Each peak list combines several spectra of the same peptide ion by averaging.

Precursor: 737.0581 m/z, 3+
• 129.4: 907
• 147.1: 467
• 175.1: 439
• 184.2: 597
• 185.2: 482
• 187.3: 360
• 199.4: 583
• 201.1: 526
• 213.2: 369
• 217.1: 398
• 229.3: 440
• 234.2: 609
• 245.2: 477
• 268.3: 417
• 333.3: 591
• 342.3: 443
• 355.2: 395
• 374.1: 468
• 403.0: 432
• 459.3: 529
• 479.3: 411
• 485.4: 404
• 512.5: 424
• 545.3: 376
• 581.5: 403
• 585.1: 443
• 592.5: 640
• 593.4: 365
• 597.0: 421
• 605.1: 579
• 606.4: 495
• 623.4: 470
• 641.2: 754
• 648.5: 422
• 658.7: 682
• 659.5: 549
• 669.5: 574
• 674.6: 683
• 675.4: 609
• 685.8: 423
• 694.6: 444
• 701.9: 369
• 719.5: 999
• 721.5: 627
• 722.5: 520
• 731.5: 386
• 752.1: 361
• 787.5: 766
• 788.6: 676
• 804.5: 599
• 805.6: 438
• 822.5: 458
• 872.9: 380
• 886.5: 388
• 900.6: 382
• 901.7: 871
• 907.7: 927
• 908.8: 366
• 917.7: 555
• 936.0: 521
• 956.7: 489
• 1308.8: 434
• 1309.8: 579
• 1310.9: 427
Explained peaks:
147.1 → y1
234.2 → y2
333.3 → y3
675.4 → y6
788.6 → y7
901.7 → y8
694.6 → y12²⁺
479.3 → b4
592.5 → b5
721.5 → b6
822.5 → b7
1308.8 → b11
Shortlist:
1. HVEIIETIDEELINN[Deamidated]IVSK, 55%
2. HVEIIETIDEELIN[Deamidated]NIVSK, 45%

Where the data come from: Sampled organism(s): Zea mays. Fragment ions were generated by HCD. Expect fragment mass errors of up to 0.5 m/z.